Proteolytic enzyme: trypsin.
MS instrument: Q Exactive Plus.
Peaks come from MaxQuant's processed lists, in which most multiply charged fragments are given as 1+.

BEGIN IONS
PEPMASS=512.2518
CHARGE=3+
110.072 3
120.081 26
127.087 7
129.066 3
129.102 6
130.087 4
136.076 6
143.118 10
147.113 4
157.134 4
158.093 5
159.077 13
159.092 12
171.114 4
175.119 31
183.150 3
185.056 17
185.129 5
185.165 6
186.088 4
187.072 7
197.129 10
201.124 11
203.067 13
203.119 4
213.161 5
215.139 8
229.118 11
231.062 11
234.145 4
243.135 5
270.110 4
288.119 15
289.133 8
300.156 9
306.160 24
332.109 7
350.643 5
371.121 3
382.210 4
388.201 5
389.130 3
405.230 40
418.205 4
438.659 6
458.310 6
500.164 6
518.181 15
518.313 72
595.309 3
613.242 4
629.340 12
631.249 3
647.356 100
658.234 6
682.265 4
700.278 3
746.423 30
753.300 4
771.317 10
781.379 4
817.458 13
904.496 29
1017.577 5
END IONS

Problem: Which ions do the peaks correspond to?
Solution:
175.12: y1
306.16: y2
405.23: y3
203.12: y3^2
518.31: y4
647.36: y5
746.42: y6
817.46: y7
904.50: y8
1017.58: y9
231.06: b2
332.11: b3
389.13: b4
518.18: b5
631.25: b6
158.09: y1-NH3
289.13: y2-NH3
388.20: y3-NH3
629.34: y5-H2O
371.12: b4-H2O
500.16: b5-H2O
613.24: b6-H2O
700.28: b7-H2O
771.32: b8-H2O
203.07: a2
143.12: int(AV-CO)
159.08: int(TG)
171.11: int(AV)
185.17: int(IV-CO)
187.07: int(GE)
201.12: int(IS)
213.16: int(IV)
215.14: int(EI-CO)
229.12: int(VE)
243.14: int(EI)
270.11: int(TGE-H2O)
288.12: int(TGE)
300.16: int(GEI)

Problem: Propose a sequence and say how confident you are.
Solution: DDTGEISAVEIVMR
How sure: 99%